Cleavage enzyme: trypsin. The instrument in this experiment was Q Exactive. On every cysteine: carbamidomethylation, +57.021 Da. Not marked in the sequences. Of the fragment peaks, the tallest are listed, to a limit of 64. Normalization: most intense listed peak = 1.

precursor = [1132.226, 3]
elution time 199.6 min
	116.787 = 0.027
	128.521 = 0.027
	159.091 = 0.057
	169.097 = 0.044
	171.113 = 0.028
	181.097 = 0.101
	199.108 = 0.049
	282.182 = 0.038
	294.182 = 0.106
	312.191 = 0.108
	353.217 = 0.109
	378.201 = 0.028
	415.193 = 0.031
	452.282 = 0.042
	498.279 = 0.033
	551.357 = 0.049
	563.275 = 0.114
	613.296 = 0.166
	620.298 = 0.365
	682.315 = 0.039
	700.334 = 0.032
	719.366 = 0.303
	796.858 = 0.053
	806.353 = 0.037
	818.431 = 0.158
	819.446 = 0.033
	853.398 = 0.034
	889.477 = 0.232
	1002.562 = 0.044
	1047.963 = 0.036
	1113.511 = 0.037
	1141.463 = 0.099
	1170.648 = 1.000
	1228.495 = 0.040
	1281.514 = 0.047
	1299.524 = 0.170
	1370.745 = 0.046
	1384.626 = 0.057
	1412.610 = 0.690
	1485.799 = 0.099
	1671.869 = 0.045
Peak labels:
y4 378.201
y6 +GQ 563.275
y7 +G 620.298
y8 +V 719.366
y9 +V 818.431
y10 +A 889.477
y11 +I 1002.562
y13 +PA 1170.648
y15 +SL 1370.745
y16 +D 1485.799
y17 +W 1671.869
b11 1141.463
b12 +S 1228.495
b13 +A 1299.524
b14 +L 1412.610
b13-H2O 1281.514
b16-H2O++ 796.858
b17-H2O++ 853.398
int PA 169.097
int LG 171.113
int PT-H2O 181.097
int PT 199.108
int ALP 282.182
int LPT-H2O 294.182
int LPT 312.191
int PAIA 353.217
int PAIAVV 551.357
int PTLWD 613.296
int PTLWDS 700.334
imm W 159.091
Best hit: ACTALGDHGEESALPTLWDSLPAIAVVGGQSSGK
Probability correct: 90%
Also possible: none in contention
PTMs: only the fixed ones
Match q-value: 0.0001
Residues the ladder does not order: A1-E11, P15-L17, S20-L21, P22-A23, G29-Q30, S31-K34